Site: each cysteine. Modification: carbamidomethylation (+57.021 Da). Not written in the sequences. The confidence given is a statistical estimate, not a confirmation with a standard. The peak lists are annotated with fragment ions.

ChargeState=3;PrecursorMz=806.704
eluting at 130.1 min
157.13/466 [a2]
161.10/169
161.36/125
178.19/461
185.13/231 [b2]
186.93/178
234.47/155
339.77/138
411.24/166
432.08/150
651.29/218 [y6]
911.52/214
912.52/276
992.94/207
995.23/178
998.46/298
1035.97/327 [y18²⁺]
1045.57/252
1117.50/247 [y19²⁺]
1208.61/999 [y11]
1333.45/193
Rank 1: ALYSMECAFHPLFSLTSGACR, probability 90%
Modifications: only the fixed ones; Calculated mass: 2417.0966 Da; Bonds covered: 4 of 20; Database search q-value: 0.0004; Protein: Ribosome quality control complex subunit TCF25 (TCF25, Q9BQ70); Protein positions: 312-332; Observed mass: 2417.090 Da; Order not fixed by the main ion series: A1-L2, S4-H10, P11-L15, T16-R21

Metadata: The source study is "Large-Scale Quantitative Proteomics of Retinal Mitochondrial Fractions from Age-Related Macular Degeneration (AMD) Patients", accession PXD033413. Sample origin: Homo sapiens. The sample: material: retinal pigment epithelium, organelle-enriched fraction; clinical group: no AMD (Minnesota Grading System stage 1). The digest was prepared with trypsin. MS instrument: Orbitrap Fusion Lumos.